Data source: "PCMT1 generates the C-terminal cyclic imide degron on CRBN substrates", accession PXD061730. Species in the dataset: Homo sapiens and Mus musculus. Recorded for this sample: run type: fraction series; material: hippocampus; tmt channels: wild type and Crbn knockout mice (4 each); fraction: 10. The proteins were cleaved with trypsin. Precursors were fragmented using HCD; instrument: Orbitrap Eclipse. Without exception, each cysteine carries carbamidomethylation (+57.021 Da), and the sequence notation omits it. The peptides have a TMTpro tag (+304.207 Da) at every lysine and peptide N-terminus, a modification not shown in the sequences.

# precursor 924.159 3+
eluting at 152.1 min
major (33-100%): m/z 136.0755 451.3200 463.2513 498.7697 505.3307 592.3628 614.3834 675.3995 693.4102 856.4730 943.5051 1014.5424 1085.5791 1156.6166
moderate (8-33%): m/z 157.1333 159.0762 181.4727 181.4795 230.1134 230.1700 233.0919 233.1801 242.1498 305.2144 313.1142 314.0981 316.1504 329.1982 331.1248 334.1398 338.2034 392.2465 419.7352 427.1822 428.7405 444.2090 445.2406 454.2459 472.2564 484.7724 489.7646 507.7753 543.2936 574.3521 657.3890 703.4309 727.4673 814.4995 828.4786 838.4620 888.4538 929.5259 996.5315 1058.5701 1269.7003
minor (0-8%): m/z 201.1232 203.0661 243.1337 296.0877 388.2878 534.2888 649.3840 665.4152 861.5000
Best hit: SLSTYSAAALQSDLEDSLYK
Conf.: 0.99
PTMs: only the fixed ones
Chemical formula: C110[13C]14H198N24[15N]4O42
Explained intensity: 66%
Bonds covered: 16 of 19
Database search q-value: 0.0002
Neutral mass: 2769.455 Da
Assigned peaks: 451.3200 y1+, 614.3834 y2+, 727.4673 y3+, 814.4995 y4+, 929.5259 y5+, 1058.5701 y6+, 392.2465 b1+, 505.3307 b2+, 592.3628 b3+, 693.4102 b4+, 856.4730 b5+, 943.5051 b6+, 1014.5424 b7+, 1085.5791 b8+, 1156.6166 b9+, 1269.7003 b10+, 574.3521 b3-H2O+, 675.3995 b4-H2O+, 838.4620 b5-H2O+, 996.5315 b7-H2O+, 665.4152 a4+, 828.4786 a5+, 159.0762 internal SA, 201.1232 internal LS, 203.0661 internal SD, 230.1134 internal SAA, 242.1498 internal LQ, 243.1337 internal LE, 313.1142 internal QSD-H2O, 316.1504 internal SDL, 331.1248 internal QSD, 444.2090 internal LQSD, 136.0755 immonium Y, 305.2144 tag ion